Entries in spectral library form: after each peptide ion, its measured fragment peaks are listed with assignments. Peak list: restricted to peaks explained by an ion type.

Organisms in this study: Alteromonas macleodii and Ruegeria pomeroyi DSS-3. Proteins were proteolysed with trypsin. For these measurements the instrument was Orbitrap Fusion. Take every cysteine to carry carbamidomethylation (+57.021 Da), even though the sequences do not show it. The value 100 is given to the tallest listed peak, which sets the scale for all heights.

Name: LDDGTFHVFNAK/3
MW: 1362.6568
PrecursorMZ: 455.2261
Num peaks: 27
201.123 62 a2+
203.066 24 internal DD-CO
209.139 19 internal HV-CO
218.150 56 y2+
229.118 35 b2+
231.061 47 internal DD
237.134 29 internal HV
256.092 18 internal DGT-H2O
262.118 17 internal FN
274.103 20 internal DGT
285.134 33 internal FH
288.082 27 internal DDG
315.166 20 y3-NH3+
332.192 43 y3+
358.197 53 y6++
361.186 13 internal VFN
384.202 28 internal FHV
389.130 19 internal DDGT
431.732 29 y7++
479.261 100 y4+
501.761 15 y9-H2O++
510.766 43 y9++
568.280 31 y10++
578.329 81 y5+
625.792 33 y11++
715.387 75 y6+
862.455 35 y7+
Conf.: confident, 99%

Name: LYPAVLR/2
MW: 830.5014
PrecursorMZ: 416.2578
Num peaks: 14
158.092 7 y1-NH3+
169.097 19 internal PA
175.119 48 y1+
185.165 20 internal VL-CO
213.160 5 internal VL
249.159 47 a2+
268.165 15 internal PAV
271.176 7 y2-NH3+
278.184 42 y5++
288.203 8 y2+
387.271 23 y3+
458.308 46 y4+
538.337 5 y5-NH3+
555.361 100 y5+
Conf.: confident, 99%

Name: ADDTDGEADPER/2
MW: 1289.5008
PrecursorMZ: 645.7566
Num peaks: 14
159.077 16 a2+
175.119 26 y1+
187.071 18 b2+
189.086 5 internal DT-CO
199.072 6 internal DT-H2O
217.082 6 internal DT
302.100 20 b3+
401.215 100 y3+
403.146 7 b4+
516.244 9 y4+
587.279 19 y5+
773.349 46 y7+
888.367 34 y8+
1104.449 9 y10+
Conf.: confident, 99%

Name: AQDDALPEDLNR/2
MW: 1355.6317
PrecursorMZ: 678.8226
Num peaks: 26
175.119 12 y1+
183.076 13 b2-NH3+
200.103 18 b2+
231.061 3 internal DD
244.091 4 internal QD
298.102 3 b3-NH3+
300.155 3 internal DAL
302.098 15 internal DDA
315.129 6 b3+
342.129 4 internal PED
359.118 3 internal QDD
402.246 20 y3+
412.145 4 b4-H2O+
413.130 11 b4-NH3+
415.181 3 internal DDAL
430.157 5 b4+
501.190 4 b5+
517.273 8 y4+
569.258 4 internal PEDLN
646.311 3 y5+
726.343 6 y6-NH3+
743.367 100 y6+
856.452 17 y7+
927.490 14 y8+
1042.513 9 y9+
1157.542 26 y10+
Conf.: confident, 99%